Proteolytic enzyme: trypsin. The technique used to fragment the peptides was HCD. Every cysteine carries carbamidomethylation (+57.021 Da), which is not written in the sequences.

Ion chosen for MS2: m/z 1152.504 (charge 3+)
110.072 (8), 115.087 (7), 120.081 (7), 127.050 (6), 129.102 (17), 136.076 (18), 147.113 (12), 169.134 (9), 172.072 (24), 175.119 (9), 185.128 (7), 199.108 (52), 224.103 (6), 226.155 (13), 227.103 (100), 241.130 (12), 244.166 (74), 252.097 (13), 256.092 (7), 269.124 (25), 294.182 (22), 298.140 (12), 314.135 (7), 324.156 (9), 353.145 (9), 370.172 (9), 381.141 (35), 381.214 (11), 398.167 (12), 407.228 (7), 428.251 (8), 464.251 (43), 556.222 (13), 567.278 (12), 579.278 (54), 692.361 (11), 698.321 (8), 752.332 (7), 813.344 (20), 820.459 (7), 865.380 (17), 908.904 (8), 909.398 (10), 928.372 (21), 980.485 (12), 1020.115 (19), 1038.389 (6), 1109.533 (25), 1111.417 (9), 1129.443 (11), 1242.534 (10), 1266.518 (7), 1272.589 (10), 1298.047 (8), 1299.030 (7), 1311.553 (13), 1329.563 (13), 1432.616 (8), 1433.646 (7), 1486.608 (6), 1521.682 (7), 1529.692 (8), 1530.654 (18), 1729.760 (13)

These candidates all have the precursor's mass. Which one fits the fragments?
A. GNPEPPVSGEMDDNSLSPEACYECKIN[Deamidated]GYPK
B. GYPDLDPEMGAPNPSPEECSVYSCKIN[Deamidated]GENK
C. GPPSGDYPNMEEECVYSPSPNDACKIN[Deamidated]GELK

A - GNPEPPVSGEMDDNSLSPEACYECKIN[Deamidated]GYPK.

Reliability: 0.99
Ions assigned: 129.102 -> y1-H2O; 136.076 -> imm. Y; 147.113 -> y1; 172.072 -> b2; 199.108 -> int. PE-CO; 226.155 -> y2-H2O; 227.103 -> int. PE; 241.130 -> a3; 244.166 -> y2; 252.097 -> b3-NH3; 269.124 -> b3; 294.182 -> int. PPV; 298.140 -> int. PEA; 314.135 -> int. SPE; 324.156 -> int. PEP; 370.172 -> a4; 381.141 -> b4-NH3; 381.214 -> int. PPVS; 398.167 -> b4; 407.228 -> y3; 464.251 -> y4; 567.278 -> int. PPVSGE; 579.278 -> y5; 692.361 -> y6; 752.332 -> y12++; 820.459 -> y7; 865.380 -> y14++; 908.904 -> y15++; 909.398 -> y15++ isotope; 980.485 -> y8; 1109.533 -> y9; 1272.589 -> y10; 1432.616 -> y11; 1729.760 -> y14